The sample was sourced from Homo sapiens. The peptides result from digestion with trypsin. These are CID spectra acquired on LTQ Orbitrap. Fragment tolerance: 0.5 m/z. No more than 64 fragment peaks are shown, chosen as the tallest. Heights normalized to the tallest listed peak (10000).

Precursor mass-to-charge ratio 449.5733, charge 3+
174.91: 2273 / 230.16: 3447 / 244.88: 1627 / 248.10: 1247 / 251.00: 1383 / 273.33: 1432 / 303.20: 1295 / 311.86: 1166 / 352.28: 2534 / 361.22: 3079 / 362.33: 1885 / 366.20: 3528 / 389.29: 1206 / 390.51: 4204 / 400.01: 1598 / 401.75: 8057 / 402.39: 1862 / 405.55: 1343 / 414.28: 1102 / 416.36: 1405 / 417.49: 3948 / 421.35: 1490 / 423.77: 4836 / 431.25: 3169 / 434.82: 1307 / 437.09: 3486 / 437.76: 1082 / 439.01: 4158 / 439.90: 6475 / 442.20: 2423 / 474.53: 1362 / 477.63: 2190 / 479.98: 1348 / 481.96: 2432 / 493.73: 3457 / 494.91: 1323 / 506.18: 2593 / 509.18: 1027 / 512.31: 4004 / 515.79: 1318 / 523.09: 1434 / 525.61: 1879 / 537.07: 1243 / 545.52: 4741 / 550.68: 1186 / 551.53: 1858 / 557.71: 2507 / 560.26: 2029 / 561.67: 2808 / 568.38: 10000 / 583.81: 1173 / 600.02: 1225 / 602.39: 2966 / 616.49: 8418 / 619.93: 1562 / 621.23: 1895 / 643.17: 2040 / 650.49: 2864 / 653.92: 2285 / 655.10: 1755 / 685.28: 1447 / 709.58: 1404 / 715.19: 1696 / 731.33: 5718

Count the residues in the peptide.
12 residues in total.

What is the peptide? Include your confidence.
  HTAEEYAALLTK | secure, 99%

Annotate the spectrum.
568.38: b5
616.49: y6
401.75: b7^2+
731.33: b6
545.52: y5
390.51: y7^2+
366.20: b6^2+
437.09: b8^2+
493.73: b9^2+
361.22: y3
474.53: y4
248.10: y2